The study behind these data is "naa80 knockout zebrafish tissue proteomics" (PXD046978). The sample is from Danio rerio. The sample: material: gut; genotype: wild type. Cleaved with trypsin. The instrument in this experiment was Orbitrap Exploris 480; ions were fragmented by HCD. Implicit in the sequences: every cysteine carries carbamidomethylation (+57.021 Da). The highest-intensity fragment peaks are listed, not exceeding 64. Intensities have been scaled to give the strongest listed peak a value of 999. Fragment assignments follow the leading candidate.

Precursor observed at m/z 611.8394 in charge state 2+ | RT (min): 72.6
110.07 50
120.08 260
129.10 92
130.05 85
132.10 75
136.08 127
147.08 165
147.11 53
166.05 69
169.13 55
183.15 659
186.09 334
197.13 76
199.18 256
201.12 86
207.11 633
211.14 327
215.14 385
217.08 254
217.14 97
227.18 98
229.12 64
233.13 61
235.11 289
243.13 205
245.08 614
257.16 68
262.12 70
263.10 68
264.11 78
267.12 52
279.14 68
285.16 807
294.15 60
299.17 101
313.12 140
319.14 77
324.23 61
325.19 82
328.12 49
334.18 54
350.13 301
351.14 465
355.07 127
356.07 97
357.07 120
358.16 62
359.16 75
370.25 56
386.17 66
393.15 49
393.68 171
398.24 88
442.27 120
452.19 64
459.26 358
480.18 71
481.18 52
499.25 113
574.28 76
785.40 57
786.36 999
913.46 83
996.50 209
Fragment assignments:
147.11 → y1 +K
459.26 → y4 +PSQ
574.28 → y5 +D
786.36 → y7 +PD
393.68 → y7^2
996.50 → y9 +PI
227.18 → b2 +LL
324.23 → b3 +P
129.10 → y1-18
257.16 → y2-18
279.14 → y5-17^2
199.18 → a2
Likeliest peptide: LLPIPDDPSQK
Probability correct: 99%
Close rivals: nothing close
Formula: C55H91N13O18 | Calculated monoisotopic mass: 1221.6605 Da | Matched intensity: 22% | Backbone bonds with an ion: 6 of 10 | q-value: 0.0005 | Source protein: Acyl-CoA thioesterase 19 (acot19, Q5U3W6) | Location: 304-314 | Organism: Danio rerio | Specificity: one end was not made by the enzyme